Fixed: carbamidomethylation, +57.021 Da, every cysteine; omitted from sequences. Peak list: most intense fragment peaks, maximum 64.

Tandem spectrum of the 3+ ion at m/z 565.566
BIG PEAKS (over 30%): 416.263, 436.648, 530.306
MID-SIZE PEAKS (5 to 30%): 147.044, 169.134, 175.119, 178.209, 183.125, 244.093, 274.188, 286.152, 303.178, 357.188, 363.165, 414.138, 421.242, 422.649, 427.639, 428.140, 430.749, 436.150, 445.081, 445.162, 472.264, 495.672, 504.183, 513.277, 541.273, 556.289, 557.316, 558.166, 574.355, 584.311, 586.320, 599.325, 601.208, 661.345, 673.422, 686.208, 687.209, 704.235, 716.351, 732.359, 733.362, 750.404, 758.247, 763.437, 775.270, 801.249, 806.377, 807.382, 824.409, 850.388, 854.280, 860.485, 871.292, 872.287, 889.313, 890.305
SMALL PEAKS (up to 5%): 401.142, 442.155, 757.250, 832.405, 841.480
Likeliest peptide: AGDFLEANYMNLQR with an iron(III) ion in place of three protons (+52.911 Da) (unlocalised), 90%
Observed mass: 1693.676 Da
Explained peaks: {"y(4)": 530.306, "y(3)": 416.263, "y(5)": 661.345, "b(3)": 244.093, "y(1)": 175.119, "y(2)": 303.178, "y(4)-NH3": 513.277, "y(6)-NH3": 807.382, "y(6)": 824.409, "y(2)-NH3": 286.152}

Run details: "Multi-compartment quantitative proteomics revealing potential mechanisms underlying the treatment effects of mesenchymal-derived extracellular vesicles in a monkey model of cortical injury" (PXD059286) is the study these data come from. The analysed material came from Macaca mulatta. Conditions of this sample: material: depleted plasma; health: cortical injury of primary motor cortex; time: 14 days after injury (before second infusion). Enzyme: trypsin. Run on Orbitrap Fusion Lumos, fragmented with HCD.